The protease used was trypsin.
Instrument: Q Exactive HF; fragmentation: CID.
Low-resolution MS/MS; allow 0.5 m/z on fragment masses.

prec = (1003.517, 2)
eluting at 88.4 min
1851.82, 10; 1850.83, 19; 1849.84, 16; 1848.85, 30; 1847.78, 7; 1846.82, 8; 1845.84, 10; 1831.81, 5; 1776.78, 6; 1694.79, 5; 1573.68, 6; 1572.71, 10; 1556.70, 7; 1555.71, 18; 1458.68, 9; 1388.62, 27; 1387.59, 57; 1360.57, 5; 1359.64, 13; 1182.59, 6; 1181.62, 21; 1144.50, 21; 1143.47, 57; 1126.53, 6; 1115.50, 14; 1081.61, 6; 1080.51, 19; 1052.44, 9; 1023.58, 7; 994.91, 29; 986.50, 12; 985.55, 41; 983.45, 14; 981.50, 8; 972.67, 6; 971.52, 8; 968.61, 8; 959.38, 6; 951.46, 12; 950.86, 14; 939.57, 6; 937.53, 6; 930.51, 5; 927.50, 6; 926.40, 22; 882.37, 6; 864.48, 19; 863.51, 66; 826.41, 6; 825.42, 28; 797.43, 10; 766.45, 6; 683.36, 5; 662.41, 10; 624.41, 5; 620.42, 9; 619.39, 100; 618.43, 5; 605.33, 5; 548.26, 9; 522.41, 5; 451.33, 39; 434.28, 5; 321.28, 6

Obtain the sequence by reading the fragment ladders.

The precursor ion at m/z 1003.517 carries charge 2+, so its neutral mass is 2005.019 Da.

Reading the y ions from the C-terminus, with water plus a proton (19.018) as the start:
y1 451.33: +432.31 = K(+304.21)
y2 522.41: +71.08 = A
y3 619.39: +96.98 = P
y4 766.45: +147.06 = F
y5 863.51: +97.06 = P
y6 1023.58: +160.07 = C(+57.02)
y7 1080.51: +56.93 = G
y8 1181.62: +101.11 = T
y? 1458.68: +277.06 = a gap that may be N + Y (this step gives no order)
y? 1572.71: +114.03 = N
Interval from the last y ion to the full peptide (MH+): 433.32 = E with the terminal +304.21

The b series is read from the N-terminus and starts from a proton (1.007):
b2 548.26: +547.25 = a gap that may be D + Q, or E + N, or G + W, or R + S, after taking off the terminal +304.21 (this step gives no order)
b3 605.33: +57.07 = G
b4 662.41: +57.08 = G
b5 825.42: +163.01 = Y
b6 926.40: +100.98 = T
b7 983.45: +57.05 = G
b8 1143.47: +160.02 = C(+57.02)
b10 1387.59: +244.12 = a gap that may be D + E, or F + P, or L/I + M, or M(+15.99) + P (this step gives no order)
b12 1555.71: +168.12 = a gap that may be A + P (this step gives no order)
The gap from the last b ion to the whole peptide (MH+, less water) is 432.31, which corresponds to K(+304.21)

This spectrum was matched to [TMTpro]-ENGGYTGC[Carbamidomethyl]PFPAK[TMTpro], which has a computed mass of 2005.022 Da.

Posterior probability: 99%
Explained peaks:
451.33,y1
522.41,y2
619.39,y3
766.45,y4
863.51,y5
1023.58,y6
1080.51,y7
1181.62,y8
1458.68,y11
1572.71,y12
548.26,b2
605.33,b3
662.41,b4
825.42,b5
926.40,b6
983.45,b7
1143.47,b8
1387.59,b10
1555.71,b12
1126.53,b8-NH3
797.43,a5
1115.50,a8
1359.64,a10
620.42,y3 13C
826.41,b5 13C
864.48,y5 13C
927.50,b6 13C
1081.61,y7 13C
1144.50,b8 13C
1182.59,y8 13C
1388.62,b10 13C
1556.70,b12 13C
1573.68,y12 13C